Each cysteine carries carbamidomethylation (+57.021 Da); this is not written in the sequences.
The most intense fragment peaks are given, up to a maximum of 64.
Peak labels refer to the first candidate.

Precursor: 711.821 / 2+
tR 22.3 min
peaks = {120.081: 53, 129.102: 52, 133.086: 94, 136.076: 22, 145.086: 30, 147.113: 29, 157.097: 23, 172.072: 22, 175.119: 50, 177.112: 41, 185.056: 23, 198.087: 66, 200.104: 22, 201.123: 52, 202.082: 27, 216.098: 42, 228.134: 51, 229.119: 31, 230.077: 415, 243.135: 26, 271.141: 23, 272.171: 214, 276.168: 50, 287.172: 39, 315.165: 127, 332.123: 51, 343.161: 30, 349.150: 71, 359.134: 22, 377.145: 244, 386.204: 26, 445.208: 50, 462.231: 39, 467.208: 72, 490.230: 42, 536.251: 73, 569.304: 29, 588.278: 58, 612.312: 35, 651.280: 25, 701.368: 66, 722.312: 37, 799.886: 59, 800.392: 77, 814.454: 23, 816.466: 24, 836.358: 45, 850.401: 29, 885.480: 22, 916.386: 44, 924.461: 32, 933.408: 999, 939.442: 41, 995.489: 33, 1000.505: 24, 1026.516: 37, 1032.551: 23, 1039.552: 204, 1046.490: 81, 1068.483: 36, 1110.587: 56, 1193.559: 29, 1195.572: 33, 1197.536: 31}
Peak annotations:
| m/z | ion |
|---|---|
| 120.081 | imm. F |
| 175.119 | y1 |
| 202.082 | a2 |
| 230.077 | b2 |
| 276.168 | y2 |
| 349.150 | a3 |
| 359.134 | b3-18 |
| 377.145 | b3 |
| 462.231 | a4 |
| 467.208 | y8^2 |
| 490.230 | b4 |
| 536.251 | y4 |
| 588.278 | y10-18^2 |
| 651.280 | y5 |
| 722.312 | y6 |
| 836.358 | y7 |
| 916.386 | y8-17 |
| 933.408 | y8 |
| 1046.490 | y9 |
| 1193.559 | y10 |
Putative IDs:
1. NN[+0.9840]FLPNADMETR, probability 0.60
2. N[+0.9840]NFLPNADMETR, probability 0.40
The fragments leave the site open.
Precursor neutral mass: 1421.627 Da

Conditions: Species of origin: Homo sapiens. Conditions of this sample: run type: fraction series; strain: HEK293; material: cells; fraction: 03. The sample was digested using trypsin. The peptide ions were fragmented by HCD.